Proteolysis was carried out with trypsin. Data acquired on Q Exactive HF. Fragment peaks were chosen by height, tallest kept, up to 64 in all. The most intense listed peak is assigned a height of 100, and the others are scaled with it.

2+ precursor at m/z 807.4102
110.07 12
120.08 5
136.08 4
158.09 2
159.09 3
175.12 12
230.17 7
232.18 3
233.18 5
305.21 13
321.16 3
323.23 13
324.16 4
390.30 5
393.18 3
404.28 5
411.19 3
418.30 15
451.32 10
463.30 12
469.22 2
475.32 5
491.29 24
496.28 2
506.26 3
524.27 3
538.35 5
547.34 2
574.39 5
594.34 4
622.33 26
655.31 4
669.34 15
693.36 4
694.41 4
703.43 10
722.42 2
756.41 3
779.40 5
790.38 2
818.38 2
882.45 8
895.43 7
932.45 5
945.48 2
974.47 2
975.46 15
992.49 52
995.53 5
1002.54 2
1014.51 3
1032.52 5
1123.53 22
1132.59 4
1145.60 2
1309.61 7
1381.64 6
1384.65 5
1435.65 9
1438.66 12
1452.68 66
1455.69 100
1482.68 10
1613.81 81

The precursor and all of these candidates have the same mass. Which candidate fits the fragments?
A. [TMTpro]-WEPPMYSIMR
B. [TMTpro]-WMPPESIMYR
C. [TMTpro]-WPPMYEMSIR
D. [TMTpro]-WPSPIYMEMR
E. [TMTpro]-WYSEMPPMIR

Answer: B ([TMTpro]-WMPPESIMYR).

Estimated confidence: high, 99%
Ion assignments: 136.08 is immonium Y; 158.09 is y1-NH3; 159.09 is immonium W; 175.12 is y1; 305.21 is tag ion; 321.16 is y2-NH3; 324.16 is internal PPE; 411.19 is internal PPES; 463.30 is a1; 469.22 is y3; 491.29 is b1; 524.27 is internal PPESI; 594.34 is a2; 622.33 is b2; 655.31 is internal PPESIM; 669.34 is y5; 895.43 is y7; 945.48 is b5; 974.47 is y8-H2O; 975.46 is y8-NH3; 992.49 is y8; 1014.51 is b6-H2O; 1032.52 is b6; 1123.53 is y9; 1145.60 is b7; 1613.81 is prec